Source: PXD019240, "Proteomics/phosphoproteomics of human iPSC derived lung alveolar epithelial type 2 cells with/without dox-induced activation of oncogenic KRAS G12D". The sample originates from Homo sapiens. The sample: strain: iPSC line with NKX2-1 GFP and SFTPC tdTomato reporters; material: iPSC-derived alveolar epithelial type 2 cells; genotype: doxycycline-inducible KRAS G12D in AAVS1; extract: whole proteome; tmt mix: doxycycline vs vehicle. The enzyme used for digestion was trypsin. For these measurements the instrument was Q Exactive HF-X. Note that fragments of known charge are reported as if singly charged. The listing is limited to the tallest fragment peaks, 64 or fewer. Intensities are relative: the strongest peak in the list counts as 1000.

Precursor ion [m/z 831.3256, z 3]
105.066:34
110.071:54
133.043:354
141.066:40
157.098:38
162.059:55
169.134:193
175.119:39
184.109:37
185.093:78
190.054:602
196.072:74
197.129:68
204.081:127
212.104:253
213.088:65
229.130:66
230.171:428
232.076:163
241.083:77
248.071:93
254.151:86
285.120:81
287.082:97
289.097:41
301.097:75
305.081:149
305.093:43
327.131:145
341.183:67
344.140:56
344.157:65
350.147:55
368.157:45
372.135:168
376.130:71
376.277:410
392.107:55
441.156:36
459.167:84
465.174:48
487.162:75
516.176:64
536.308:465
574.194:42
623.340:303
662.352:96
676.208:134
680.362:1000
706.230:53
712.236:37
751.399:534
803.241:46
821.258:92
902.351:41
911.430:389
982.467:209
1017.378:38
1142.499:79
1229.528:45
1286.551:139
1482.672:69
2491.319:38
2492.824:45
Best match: [+42.0106]-M[+15.9949]DPNC[+57.0215]SC[+57.0215]SPVGSC[+57.0215]AC[+57.0215]AGSC[+57.0215]K[+229.1629]
Match probability: 99%
Formula: C91[13C]4H155N28[15N]O37S6; Calculated monoisotopic mass: 2490.9567 Da; Mass error: -0.7 ppm; Intensity explained: 87%; Backbone bonds with an ion: 15 of 19; Source protein: Metallothionein-1X (MT1X, P80297); Observed mass: 2490.955 Da; Residues the ladder does not order: P3-N4, S6-S8, P9-V10
Fragment annotation: 133.043 [imm C(cam)] | 157.098 [internal VG] | 162.059 [a1] | 169.134 [internal PV-28] | 184.109 [internal PN-28] | 185.093 [internal SP] | 190.054 [b1] | 197.129 [internal PV] | 204.081 [internal C[+57.0215]A-28] | 212.104 [internal PN] | 213.088 [internal DP] | 230.171 [cleaved tag] | 232.076 [internal C[+57.0215]A] | 241.083 [b2-64] | 248.071 [internal C[+57.0215]S] | 254.151 [internal PVG] | 287.082 [internal GSC[+57.0215]-18] | 289.097 [internal C[+57.0215]AG] | 305.081 [b2] | 305.093 [internal GSC[+57.0215]] | 327.131 [internal DPN] | 341.183 [internal SPVG] | 372.135 [internal PNC[+57.0215]] | 376.130 [internal GSC[+57.0215]A] | 376.277 [y1] | 392.107 [internal C[+57.0215]AC[+57.0215]] | 459.167 [internal PNC[+57.0215]S] | 487.162 [internal DPNC[+57.0215]] | 516.176 [b4] | 536.308 [y2] | 623.340 [y3] | 662.352 [y4-18] | 676.208 [b5] | 680.362 [y4] | 706.230 [internal PNC[+57.0215]SC[+57.0215]S] | 751.399 [y5] | 911.430 [y6] | 982.467 [y7] | 1142.499 [y8] | 1229.528 [y9] | 1286.551 [y10] | 1482.672 [y12]